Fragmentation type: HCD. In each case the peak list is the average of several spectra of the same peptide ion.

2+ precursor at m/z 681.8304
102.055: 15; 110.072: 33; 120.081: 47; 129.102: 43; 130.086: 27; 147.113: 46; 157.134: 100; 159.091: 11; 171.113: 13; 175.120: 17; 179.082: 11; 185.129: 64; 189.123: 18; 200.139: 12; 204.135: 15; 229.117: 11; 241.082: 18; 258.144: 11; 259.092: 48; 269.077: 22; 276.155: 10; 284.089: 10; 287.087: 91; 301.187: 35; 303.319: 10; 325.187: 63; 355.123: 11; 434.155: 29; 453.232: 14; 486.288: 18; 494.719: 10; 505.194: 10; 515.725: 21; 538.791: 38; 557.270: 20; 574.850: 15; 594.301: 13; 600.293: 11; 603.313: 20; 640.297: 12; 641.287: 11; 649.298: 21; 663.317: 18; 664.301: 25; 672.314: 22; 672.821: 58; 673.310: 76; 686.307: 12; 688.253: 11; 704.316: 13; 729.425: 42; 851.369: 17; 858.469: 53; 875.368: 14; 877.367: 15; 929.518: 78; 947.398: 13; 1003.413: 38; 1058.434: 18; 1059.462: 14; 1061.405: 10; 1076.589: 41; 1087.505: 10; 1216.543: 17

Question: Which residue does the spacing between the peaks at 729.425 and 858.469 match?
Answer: The residue mass of glutamate (E) is 129.043, which matches the gap of 129.044.

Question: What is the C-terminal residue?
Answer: Lysine (K)

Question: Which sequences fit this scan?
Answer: [Acetyl]-DEFAESRPLEK
Posterior probability: 0.99

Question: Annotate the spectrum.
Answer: 102.06 -> E immonium; 120.08 -> F immonium; 129.10 -> y1-H2O; 130.09 -> y1-NH3; 147.11 -> y1; 258.14 -> y2-H2O; 259.09 -> a2; 269.08 -> b2-H2O; 276.16 -> y2; 287.09 -> b2; 434.16 -> b3; 486.29 -> y4; 505.19 -> b4; 538.79 -> y9^2; 594.30 -> y10-H2O^2; 603.31 -> y10^2; 672.82 -> parent-H2O^2; 673.31 -> parent-NH3^2; 729.43 -> y6; 858.47 -> y7; 877.37 -> b7; 1087.51 -> b9; 1216.54 -> b10

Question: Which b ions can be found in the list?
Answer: b2, b3, b4, b7, b9 and b10.